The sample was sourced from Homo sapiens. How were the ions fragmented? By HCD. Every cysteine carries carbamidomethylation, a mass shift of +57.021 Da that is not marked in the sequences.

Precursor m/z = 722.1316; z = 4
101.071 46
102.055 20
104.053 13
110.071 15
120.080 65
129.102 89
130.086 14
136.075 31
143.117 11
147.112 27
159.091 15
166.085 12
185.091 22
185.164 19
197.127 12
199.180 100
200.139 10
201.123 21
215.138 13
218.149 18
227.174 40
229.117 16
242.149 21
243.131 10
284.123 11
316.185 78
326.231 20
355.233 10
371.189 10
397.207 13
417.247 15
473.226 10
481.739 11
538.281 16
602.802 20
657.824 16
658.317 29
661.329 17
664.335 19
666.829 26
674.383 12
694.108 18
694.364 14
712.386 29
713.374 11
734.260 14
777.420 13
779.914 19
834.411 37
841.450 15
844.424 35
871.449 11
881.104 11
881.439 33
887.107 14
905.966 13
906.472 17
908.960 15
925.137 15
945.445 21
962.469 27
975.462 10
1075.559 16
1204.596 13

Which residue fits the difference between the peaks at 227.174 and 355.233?
The separation is 128.059, consistent with glutamine (Q) at residue mass 128.059.

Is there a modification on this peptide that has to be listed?
No, none to report.

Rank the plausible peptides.
LLQDKDKEVEELLQEIQCEKAQAK - secure

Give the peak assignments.
101.071 = imm. Q, 102.055 = imm. E, 129.102 = y1-H2O, 130.086 = y1-NH3, 147.112 = y1, 199.180 = a2, 200.139 = y2-H2O, 201.123 = y2-NH3, 215.138 = int. EL-CO, 218.149 = y2, 227.174 = b2, 229.117 = int. EV, 242.149 = int. LQ, 243.131 = int. EL, 355.233 = b3, 371.189 = int. LQE, 417.247 = y4, 473.226 = y8-NH3++, 481.739 = y8++, 538.281 = y9++, 602.802 = y10++, 657.824 = y11-H2O++, 658.317 = y11-NH3++, 664.335 = b11++, 666.829 = y11++, 674.383 = y6, 713.374 = b6, 777.420 = b13++, 779.914 = y13++, 834.411 = y7, 841.450 = b14++, 844.424 = y14++, 887.107 = y22+++, 905.966 = b15++, 906.472 = b15++ M+1, 908.960 = y15++, 945.445 = y8-NH3, 962.469 = y8, 1075.559 = y9, 1204.596 = y10

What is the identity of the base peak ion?
The m/z 199.180 peak is a2, meaning the first 2 residues (LL), charge 1+, minus CO.

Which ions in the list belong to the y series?
y1, y2, y4, y6, y7, y8, y9, y10, y11, y13, y14, y15 and y22.

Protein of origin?
Outer dense fiber protein 2 (ODF2, Q5BJF6), residues 310 to 333.